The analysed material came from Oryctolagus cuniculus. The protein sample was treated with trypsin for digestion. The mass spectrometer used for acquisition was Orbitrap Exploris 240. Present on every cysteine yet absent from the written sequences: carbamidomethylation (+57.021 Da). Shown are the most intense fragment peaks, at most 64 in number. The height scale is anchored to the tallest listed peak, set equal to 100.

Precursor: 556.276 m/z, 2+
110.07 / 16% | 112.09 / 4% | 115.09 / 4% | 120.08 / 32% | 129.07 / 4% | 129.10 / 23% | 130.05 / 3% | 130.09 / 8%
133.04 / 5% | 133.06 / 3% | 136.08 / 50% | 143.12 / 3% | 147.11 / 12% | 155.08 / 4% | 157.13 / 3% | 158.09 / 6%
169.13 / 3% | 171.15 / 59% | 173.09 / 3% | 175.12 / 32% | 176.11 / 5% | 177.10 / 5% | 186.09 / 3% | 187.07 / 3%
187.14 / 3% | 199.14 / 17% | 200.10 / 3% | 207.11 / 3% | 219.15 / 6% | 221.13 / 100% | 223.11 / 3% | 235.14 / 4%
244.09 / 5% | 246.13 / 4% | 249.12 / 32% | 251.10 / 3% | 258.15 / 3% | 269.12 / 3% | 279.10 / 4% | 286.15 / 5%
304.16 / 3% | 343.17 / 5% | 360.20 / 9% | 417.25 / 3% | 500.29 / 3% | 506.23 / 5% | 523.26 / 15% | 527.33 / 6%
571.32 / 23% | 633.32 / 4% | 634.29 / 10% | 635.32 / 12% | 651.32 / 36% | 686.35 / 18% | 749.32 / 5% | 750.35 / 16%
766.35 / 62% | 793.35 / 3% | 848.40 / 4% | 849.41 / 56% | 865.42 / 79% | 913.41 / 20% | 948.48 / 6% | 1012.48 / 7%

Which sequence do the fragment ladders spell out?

Precursor m/z 556.276, charge 2+, neutral mass 1110.537 Da.

y series | from C-terminus | start H2O + H+ (19.018):
y1 175.12: +156.10 = R
y2 304.16: +129.04 = E
y3 417.25: +113.09 = L/I
y5 635.32: +218.07 = tentatively A + M(+15.99), or M + S, order unknown
y6 750.35: +115.03 = D
y7 913.41: +163.06 = Y
y8 1012.48: +99.07 = V
What is left from the last y ion to MH+: 99.06 = V

Sequence with mass gaps: VVYD{218.07}LER. Each L may be isoleucine.

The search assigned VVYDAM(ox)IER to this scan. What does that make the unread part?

218.07: AM(ox), 218.073 by calculation
Its calculated mass is 1110.538 Da, and the precursor gives 1110.537.

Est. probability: 99%
Fragment matches:
112.09	immonium R-NH3
136.08	immonium Y
158.09	y1-NH3
171.15	a2
175.12	y1
199.14	b2
286.15	y2-H2O
304.16	y2
417.25	y3
500.29	y4-CH4SO
571.32	y5-CH4SO
635.32	y5
686.35	y6-CH4SO
750.35	y6
849.41	y7-CH4SO
913.41	y7
948.48	y8-CH4SO
1012.48	y8
Another precursor seems to contribute: TFVDQYGQR (2+), giving b2 249.12, y3 360.20, y4 523.26, y5 651.32, y6 766.35, y7 865.42